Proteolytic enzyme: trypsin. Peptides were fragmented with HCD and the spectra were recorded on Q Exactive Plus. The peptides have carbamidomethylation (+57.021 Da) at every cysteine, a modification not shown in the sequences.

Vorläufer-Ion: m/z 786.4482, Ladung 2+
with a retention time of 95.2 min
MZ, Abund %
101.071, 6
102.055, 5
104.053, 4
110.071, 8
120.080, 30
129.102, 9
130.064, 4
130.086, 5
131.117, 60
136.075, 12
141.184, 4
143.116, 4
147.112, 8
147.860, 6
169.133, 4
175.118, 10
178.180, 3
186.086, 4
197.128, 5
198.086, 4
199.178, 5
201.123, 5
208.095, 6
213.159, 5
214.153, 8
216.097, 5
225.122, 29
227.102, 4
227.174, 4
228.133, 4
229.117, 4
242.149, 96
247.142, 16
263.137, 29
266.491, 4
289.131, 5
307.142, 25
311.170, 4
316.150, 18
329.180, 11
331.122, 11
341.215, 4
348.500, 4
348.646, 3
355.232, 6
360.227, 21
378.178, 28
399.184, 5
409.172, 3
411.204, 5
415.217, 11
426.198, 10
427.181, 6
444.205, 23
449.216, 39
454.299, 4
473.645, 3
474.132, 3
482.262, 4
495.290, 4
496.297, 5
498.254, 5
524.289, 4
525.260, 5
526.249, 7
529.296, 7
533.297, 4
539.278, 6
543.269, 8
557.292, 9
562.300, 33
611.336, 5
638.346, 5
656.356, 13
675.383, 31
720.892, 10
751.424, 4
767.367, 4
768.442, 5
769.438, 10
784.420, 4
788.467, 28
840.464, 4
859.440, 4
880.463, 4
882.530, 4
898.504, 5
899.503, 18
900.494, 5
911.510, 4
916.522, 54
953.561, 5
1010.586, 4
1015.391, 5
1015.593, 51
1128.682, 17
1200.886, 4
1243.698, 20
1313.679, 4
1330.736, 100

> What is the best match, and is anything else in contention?
LQSDLVQLLLAACK
Confidence: 0.99
Also possible: none

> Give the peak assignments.
* 147.112 = y1+
* 307.142 = y2+
* 378.178 = y3+
* 449.216 = y4+
* 562.300 = y5+
* 675.383 = y6+
* 788.467 = y7+
* 916.522 = y8+
* 1015.593 = y9+
* 1128.682 = y10+
* 1243.698 = y11+
* 1330.736 = y12+
* 242.149 = b2+
* 329.180 = b3+
* 444.205 = b4+
* 557.292 = b5+
* 656.356 = b6+
* 784.420 = b7+
* 1010.586 = b9+
* 129.102 = y1-H2O+
* 130.086 = y1-NH3+
* 289.131 = y2-H2O+
* 899.503 = y8-NH3+
* 720.892 = y13-H2O++
* 225.122 = b2-NH3+
* 311.170 = b3-H2O+
* 426.198 = b4-H2O+
* 427.181 = b4-NH3+
* 539.278 = b5-H2O+
* 638.346 = b6-H2O+
* 214.153 = a2+
* 529.296 = a5+
* 198.086 = QS-H2O internal
* 199.178 = LL-CO internal
* 201.123 = DL-CO internal
* 213.159 = LV internal
* 216.097 = QS internal
* 227.174 = LL internal
* 228.133 = VQ internal
* 229.117 = DL internal
* 316.150 = SDL internal
* 331.122 = QSD internal
* 341.215 = LVQ internal
* 355.232 = QLL internal
* 415.217 = SDLV internal
* 454.299 = LVQL internal
* 101.071 = immonium Q

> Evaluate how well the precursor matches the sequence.
Error +4.2 ppm vs. calculated m/z 786.4449.

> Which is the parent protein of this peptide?
phosphoribosylamine--glycine ligase (AXG93_2190s1010, A0A176WI71), residues 403 to 416 (not unique: other genes encoding it, 1).